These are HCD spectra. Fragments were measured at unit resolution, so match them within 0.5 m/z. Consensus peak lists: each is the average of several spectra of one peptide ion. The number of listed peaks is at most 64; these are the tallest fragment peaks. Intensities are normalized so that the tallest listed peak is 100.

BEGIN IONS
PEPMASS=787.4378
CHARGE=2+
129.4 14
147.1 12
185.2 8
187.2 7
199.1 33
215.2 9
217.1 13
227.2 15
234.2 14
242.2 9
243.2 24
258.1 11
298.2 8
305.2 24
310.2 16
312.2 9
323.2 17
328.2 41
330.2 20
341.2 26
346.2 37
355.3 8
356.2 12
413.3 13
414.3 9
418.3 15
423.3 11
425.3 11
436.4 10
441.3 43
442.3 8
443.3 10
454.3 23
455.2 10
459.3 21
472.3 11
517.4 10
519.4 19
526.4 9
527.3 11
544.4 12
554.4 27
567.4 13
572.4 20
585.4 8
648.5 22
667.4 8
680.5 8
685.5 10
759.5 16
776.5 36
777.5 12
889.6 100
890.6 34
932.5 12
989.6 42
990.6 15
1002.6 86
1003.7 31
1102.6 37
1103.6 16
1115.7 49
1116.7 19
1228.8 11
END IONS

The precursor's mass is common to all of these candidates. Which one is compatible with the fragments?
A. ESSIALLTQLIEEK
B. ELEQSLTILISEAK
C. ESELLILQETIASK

C; ESELLILQETIASK. How many b and y ions match? 3 for A, 2 for B and 16 for C.

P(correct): 99%
Fragment matches:
- 147.1: y1+
- 199.1: b2-H2O+
- 217.1: b2+
- 234.2: y2+
- 305.2: y3+
- 328.2: b3-H2O+
- 346.2: b3+
- 418.3: y4+
- 441.3: b4-H2O+
- 459.3: b4+
- 519.4: y5+
- 544.4: a5+
- 554.4: b5-H2O+
- 572.4: b5+
- 648.5: y6+
- 667.4: b6-H2O+
- 685.5: b6+
- 759.5: y7-NH3+
- 776.5: y7+
- 777.5: y7+ M+1
- 889.6: y8+
- 890.6: y8+ M+1
- 1002.6: y9+
- 1003.7: y9+ M+1
- 1115.7: y10+
- 1116.7: y10+ M+1
- 1228.8: y11+